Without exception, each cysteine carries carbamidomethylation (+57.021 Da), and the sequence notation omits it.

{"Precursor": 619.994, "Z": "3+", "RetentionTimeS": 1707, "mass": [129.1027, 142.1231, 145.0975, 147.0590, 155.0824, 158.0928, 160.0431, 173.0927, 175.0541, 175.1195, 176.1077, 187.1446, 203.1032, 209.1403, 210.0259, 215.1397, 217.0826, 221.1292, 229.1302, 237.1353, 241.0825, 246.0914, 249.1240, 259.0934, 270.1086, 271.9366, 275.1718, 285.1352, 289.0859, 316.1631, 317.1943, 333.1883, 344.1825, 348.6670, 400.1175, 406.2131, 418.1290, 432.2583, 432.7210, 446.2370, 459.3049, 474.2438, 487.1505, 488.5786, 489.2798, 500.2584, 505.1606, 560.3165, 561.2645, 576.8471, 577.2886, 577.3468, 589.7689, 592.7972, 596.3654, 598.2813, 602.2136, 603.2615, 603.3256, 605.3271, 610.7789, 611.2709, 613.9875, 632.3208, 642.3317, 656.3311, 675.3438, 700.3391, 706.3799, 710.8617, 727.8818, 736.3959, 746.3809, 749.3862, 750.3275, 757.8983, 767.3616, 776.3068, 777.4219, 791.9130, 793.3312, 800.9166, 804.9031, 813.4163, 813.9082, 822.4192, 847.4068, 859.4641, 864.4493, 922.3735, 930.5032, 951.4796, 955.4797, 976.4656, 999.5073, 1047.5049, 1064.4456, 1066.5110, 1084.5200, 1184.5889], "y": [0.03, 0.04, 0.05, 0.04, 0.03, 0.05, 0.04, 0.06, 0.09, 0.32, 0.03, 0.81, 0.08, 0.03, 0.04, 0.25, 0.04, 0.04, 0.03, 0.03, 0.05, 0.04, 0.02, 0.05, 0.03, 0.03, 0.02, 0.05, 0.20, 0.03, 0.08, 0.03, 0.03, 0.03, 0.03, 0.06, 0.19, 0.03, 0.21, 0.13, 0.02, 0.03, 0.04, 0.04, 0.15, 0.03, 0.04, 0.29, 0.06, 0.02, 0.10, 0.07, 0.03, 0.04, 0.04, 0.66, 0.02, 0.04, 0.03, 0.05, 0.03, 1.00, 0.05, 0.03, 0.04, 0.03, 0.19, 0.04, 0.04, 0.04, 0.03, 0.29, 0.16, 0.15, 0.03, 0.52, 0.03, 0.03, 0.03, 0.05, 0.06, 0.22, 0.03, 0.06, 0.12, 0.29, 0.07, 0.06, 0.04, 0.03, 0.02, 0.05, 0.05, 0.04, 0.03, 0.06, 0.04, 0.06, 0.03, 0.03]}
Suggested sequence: TIEPCRK(carb)ALADAGVSAR
Probability: 85%
Other candidates: other (15%)
PTMs: carbamylation on K7 | Molecular formula: C76H132N26O26S | Calculated monoisotopic mass: 1856.9527 Da | Matched intensity: 40% | Bond coverage: 11 of 16 | Protein match: Chaperone protein DnaK (dnaK, A0A0S4KWA8) | Position in protein: 311-327 | Neutral mass: 1856.960 Da | Residues the ladder does not order: T1-I2, P4-K7, S15-A16
Assigned peaks:
175.1195: y1
333.1883: y3
432.2583: y4
489.2798: y5
560.3165: y6
675.3438: y7
746.3809: y8
859.4641: y9
930.5032: y10
757.8983: y14^2
822.4192: y15^2
215.1397: b2
344.1825: b3
999.5073: b8
500.2584: b8^2
158.0928: y1-NH3
229.1302: y2-NH3
316.1631: y3-NH3
749.3862: y14-NH3^2
813.4163: y15-H2O^2
813.9082: y15-NH3^2
187.1446: a2
613.9875: prec-H2O^3
656.3311: int. PCRK(carb)A

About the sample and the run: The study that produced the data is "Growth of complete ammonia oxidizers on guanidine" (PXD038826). Derived from Candidatus Nitrospira inopinata. Cleavage enzyme: trypsin. Acquired on Q Exactive HF with HCD.